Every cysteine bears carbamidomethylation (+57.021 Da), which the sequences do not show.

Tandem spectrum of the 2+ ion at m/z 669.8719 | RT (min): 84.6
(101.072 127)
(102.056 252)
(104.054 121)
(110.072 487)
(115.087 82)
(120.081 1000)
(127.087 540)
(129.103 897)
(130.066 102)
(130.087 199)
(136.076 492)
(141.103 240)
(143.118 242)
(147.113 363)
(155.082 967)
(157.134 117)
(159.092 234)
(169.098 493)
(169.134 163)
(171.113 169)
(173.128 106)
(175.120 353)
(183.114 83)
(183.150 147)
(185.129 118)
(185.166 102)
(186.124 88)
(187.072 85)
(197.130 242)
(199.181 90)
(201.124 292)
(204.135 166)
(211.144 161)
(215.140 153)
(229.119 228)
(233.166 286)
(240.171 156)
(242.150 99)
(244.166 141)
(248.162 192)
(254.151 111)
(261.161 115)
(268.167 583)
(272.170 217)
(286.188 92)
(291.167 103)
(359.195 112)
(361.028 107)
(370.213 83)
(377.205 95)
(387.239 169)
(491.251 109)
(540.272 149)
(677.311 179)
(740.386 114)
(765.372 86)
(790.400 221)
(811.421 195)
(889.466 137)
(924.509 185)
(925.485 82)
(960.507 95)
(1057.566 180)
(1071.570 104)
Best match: GPLFIASLYETK (firm)
Matched intensity: 46%
Cleavages seen: 9 of 11
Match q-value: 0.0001
Protein's organism: Kuenenia stuttgartiensis
Neutral mass: 1337.729 Da
Identified fragments: F immonium = 120.081, b2 = 155.082, y1-H2O = 129.103, b3 = 268.167, a2 = 127.087, Y immonium = 136.076, y1 = 147.113, E immonium = 102.056, y1-NH3 = 130.087, y7 = 811.421, y2 = 248.162, y8 = 924.509, a3 = 240.171, y4 = 540.272, y6 = 740.386, y3-H2O = 359.195, y9 = 1071.570, y3 = 377.205

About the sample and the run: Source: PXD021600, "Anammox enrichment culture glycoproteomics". Species in the dataset: Candidatus Kuenenia stuttgartensis and Candidatus Brocadia sapporoensis. The sample: material: enrichment culture biomass. Protein digestion was performed with trypsin. Instrument: Q Exactive (fragmentation by HCD).